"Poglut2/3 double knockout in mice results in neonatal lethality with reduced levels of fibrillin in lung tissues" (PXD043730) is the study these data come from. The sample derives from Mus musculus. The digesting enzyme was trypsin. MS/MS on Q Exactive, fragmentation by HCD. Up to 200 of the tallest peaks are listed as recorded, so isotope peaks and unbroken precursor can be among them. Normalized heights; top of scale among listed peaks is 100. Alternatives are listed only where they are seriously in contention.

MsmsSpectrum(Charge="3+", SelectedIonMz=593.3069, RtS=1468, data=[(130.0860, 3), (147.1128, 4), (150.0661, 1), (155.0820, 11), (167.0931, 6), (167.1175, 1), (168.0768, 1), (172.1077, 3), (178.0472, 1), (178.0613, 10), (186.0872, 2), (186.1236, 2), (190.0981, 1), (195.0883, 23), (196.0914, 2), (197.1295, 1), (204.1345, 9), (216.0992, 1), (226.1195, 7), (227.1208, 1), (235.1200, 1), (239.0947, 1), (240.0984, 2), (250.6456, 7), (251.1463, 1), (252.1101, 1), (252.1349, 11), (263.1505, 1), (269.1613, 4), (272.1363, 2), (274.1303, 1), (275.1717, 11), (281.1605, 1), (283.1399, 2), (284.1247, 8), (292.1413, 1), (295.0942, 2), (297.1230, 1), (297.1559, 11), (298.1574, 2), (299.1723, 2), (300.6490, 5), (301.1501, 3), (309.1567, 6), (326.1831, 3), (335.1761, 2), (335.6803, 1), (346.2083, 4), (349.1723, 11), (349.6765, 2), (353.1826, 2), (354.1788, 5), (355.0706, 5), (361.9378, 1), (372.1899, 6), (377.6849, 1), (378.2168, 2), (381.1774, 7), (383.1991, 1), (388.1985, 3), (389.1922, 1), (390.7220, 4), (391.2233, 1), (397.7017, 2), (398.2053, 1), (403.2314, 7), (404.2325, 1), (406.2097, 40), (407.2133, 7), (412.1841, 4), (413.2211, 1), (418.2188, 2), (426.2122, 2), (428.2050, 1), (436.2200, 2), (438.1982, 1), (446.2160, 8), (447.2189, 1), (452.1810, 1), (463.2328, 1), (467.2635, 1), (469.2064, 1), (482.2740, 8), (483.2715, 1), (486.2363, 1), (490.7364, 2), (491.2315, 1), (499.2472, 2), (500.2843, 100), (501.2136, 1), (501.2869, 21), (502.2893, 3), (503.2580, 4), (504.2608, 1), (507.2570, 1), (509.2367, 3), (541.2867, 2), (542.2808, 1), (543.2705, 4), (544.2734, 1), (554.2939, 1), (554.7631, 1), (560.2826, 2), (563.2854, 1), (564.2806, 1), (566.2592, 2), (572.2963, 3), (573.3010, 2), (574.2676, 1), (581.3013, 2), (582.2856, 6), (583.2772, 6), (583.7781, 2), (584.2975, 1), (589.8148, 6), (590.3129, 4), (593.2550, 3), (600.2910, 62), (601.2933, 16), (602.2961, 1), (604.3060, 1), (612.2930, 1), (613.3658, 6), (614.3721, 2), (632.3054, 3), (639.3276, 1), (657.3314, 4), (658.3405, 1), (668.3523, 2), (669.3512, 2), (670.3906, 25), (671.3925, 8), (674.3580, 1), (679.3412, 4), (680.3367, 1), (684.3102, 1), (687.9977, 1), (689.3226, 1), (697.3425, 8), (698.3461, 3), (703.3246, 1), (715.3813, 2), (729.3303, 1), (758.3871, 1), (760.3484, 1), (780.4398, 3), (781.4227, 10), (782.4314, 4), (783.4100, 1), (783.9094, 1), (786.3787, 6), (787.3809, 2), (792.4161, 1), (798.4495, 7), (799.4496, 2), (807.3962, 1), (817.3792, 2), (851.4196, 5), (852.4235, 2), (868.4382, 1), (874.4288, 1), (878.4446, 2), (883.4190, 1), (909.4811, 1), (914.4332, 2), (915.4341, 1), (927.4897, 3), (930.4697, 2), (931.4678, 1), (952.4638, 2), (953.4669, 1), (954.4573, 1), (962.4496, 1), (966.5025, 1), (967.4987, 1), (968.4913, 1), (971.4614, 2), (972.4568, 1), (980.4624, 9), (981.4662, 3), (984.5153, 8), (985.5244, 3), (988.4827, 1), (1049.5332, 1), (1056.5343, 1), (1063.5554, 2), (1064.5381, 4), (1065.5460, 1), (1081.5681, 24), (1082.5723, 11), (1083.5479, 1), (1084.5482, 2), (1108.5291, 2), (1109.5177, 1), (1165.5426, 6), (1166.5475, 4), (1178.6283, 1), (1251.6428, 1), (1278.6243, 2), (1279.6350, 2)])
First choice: GHPGPPGPPGEQGLPGAAGK (confidence 99%)
Modifications: none
Chemical formula: C78H120N24O24
Intensity explained: 81%
Bond coverage: 18 of 19
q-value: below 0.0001
Measured neutral mass: 1776.899 Da
Fragment annotation: 147.1128 y1, 204.1345 y2, 275.1717 y3, 346.2083 y4, 403.2314 y5, 500.2843 y6, 250.6456 y6++, 613.3658 y7, 670.3906 y8, 798.4495 y9, 927.4897 y10, 984.5153 y11, 1081.5681 y12, 541.2867 y12++, 1178.6283 y13, 589.8148 y13++, 715.3813 y16++, 792.4161 y18++, 195.0883 b2, 292.1413 b3, 446.2160 b5, 543.2705 b6, 272.1363 b6++, 600.2910 b7, 300.6490 b7++, 697.3425 b8, 349.1723 b8++, 397.7017 b9++, 851.4196 b10, 426.2122 b10++, 980.4624 b11, 490.7364 b11++, 1108.5291 b12, 554.7631 b12++, 1165.5426 b13, 583.2772 b13++, 1278.6243 b14, 130.0860 y1-NH3, 186.1236 y2-H2O, 781.4227 y9-NH3, 909.4811 y10-H2O, 966.5025 y11-H2O, 967.4987 y11-NH3, 1063.5554 y12-H2O, 1064.5381 y12-NH3, 581.3013 y13-NH3++, 783.4100 y18-H2O++, 274.1303 b3-H2O, 428.2050 b5-H2O, 582.2856 b7-H2O, 679.3412 b8-H2O, 962.4496 b11-H2O, 574.2676 b13-H2O++, 807.3962 b19-H2O++, 167.0931 a2, 418.2188 a5, 572.2963 a7, 669.3512 a8, 952.4638 a11, 155.0820 internal PG, 186.0872 internal QG, 226.1195 internal PGA, 235.1200 internal HP, 252.1349 internal PGP, 284.1247 internal PGE, 297.1559 internal PGAA, 299.1723 internal QGL, 309.1567 internal GPPG, 354.1788 internal PGAAG, 381.1774 internal PPGE, 389.1922 internal HPGP, 406.2097 internal PGPPG, 412.1841 internal PGEQ, 469.2064 internal PGEQG, 509.2367 internal PPGEQ, 566.2592 internal PPGEQG, 196.0914 b2 13C, 227.1208 internal PGA 13C, 251.1463 y6++ 13C, 298.1574 internal PGAA 13C, 301.1501 b7++ 13C, 349.6765 b8++ 13C, 398.2053 b9++ 13C, 404.2325 y5 13C, 407.2133 internal PGPPG 13C, 447.2189 b5 13C, 501.2869 y6 13C, 502.2893 y6 13C2, 544.2734 b6 13C, 573.3010 a7 13C, 583.7781 b13++ 13C, 590.3129 y13++ 13C, 601.2933 b7 13C, 602.2961 b7 13C2, 614.3721 y7 13C, 671.3925 y8 13C, 698.3461 b8 13C, 782.4314 y9-NH3 13C, 783.9094 y18-H2O++ 13C, 799.4496 y9 13C, 852.4235 b10 13C, 953.4669 a11 13C, 981.4662 b11 13C, 985.5244 y11 13C, 1065.5460 y12-NH3 13C, 1082.5723 y12 13C, 1166.5475 b13 13C, 1279.6350 b14 13C